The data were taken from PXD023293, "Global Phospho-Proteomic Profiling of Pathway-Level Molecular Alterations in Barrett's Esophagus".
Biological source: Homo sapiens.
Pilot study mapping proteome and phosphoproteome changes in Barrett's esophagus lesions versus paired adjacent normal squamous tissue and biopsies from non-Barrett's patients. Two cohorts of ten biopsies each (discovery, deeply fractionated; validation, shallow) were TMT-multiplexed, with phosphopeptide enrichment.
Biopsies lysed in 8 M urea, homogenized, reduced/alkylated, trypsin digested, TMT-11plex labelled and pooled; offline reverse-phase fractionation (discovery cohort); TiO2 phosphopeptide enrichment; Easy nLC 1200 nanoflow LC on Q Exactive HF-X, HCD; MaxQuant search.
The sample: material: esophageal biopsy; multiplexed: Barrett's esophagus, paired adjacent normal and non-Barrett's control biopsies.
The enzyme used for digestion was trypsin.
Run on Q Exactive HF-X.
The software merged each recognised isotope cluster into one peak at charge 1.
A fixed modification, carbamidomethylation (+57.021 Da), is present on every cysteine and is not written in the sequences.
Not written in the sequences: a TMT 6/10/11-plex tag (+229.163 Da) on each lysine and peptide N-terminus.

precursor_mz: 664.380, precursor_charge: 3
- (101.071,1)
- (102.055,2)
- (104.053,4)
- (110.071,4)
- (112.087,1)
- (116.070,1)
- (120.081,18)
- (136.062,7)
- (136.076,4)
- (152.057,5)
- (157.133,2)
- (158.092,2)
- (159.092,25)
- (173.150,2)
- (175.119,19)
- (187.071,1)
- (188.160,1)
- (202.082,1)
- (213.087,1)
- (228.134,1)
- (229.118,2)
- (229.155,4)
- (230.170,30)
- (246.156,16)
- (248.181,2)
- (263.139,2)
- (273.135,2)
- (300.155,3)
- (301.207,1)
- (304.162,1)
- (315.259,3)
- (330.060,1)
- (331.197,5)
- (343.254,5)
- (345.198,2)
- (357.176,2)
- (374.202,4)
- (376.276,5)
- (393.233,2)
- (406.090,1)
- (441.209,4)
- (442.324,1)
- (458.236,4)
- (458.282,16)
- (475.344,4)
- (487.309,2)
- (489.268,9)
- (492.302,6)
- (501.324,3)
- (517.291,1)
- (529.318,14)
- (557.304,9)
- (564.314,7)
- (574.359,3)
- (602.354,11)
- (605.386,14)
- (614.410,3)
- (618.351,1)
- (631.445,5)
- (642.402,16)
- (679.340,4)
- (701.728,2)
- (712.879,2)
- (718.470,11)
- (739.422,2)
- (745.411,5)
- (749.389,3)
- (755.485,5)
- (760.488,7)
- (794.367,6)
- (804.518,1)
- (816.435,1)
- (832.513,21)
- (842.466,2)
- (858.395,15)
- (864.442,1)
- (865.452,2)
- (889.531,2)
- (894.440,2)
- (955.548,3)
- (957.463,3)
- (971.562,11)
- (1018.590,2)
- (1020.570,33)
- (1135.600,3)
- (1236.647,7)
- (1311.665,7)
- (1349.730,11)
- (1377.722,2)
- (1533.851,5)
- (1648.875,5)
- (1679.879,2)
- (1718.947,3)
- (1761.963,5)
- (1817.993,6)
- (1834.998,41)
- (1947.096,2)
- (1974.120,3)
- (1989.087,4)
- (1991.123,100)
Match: LDAILTDMEEKVR (99%)
Modifications: only the fixed ones
Monoisotopic mass: 1990.1175 Da
Intensity explained: 46%
Bond coverage: 11 of 12
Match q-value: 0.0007
Protein's organism: Homo sapiens
Measured neutral mass: 1990.118 Da
Fragment ions:
175.119,y1
631.445,y3
760.488,y4
889.531,y5
1020.570,y6
1135.600,y7
1236.647,y8
1349.730,y9
1533.851,y11
1648.875,y12
343.254,b1
458.282,b2
529.318,b3
642.402,b4
755.485,b5
971.562,b7
158.092,y1-NH3
816.435,y12-NH3 2+
315.259,a1
501.324,a3
614.410,a4
1991.123,precursor
300.155,internal DAI
102.055,E immonium
104.053,M immonium
112.087,R-NH3 immonium
230.170,tag ion